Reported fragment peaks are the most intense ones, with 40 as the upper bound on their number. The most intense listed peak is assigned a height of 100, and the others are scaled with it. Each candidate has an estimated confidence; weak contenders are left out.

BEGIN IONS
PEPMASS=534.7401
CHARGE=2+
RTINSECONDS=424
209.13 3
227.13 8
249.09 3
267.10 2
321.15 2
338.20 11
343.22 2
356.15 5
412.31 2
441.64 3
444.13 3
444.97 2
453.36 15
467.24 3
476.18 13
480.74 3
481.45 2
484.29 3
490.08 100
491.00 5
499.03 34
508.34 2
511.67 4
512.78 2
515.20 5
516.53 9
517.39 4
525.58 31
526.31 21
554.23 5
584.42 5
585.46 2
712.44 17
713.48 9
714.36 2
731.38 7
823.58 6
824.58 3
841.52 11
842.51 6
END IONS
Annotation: y2 +RY = 338.20 | y3 +D = 453.36 | y4 +T = 554.23 | b4 = 515.20 | b6 +TD = 731.38 | y2-NH3 = 321.15 | p-H2O 2+ = 525.58
Assignment: NREDTDRY (almost certain)
PTMs: none; Molecular formula: C42H65N15O18; Monoisotopic mass: 1067.4632 Da; Precursor error: +2.3 ppm; Bonds covered: 3 of 7; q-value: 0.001; Protein: Protocadherin Fat 4 (FAT4, Q6V0I7); Species: Homo sapiens; Observed mass: 1067.466 Da; Residues whose order the peaks leave open: N1-D4, R7-Y8

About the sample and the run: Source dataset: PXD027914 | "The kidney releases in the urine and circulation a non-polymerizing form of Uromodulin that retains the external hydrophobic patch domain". Sampled organism(s): Homo sapiens. Proteolytic enzyme: chymotrypsin. Ions fragmented via CID. Fragments were measured at unit resolution, so match them within 0.5 m/z.